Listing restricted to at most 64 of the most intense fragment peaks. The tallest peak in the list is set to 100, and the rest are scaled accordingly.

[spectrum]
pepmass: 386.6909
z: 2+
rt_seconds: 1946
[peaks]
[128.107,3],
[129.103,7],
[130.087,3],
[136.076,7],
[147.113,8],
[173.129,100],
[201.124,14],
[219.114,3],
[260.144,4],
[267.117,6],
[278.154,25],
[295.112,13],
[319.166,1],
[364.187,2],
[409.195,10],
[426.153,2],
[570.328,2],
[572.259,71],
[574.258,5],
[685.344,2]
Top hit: SLYMMK - secure, 99%
Modified residues: none; Molecular formula: C34H57N7O9S2; Mass error: +1.7 ppm; Observed mass: 771.367 Da; Order not shown by the fragments: none
Annotation: 147.113 is y1 | 278.154 is y2 | 409.195 is y3 | 572.259 is y4 | 685.344 is y5 | 201.124 is b2 | 364.187 is b3 | 129.103 is y1-H2O | 130.087 is y1-NH3 | 260.144 is y2-H2O | 173.129 is a2 | 267.117 is int. YM-CO | 295.112 is int. YM | 426.153 is int. YMM | 136.076 is imm(Y)

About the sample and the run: The sample material stems from Homo sapiens. The peptide ions were fragmented by HCD.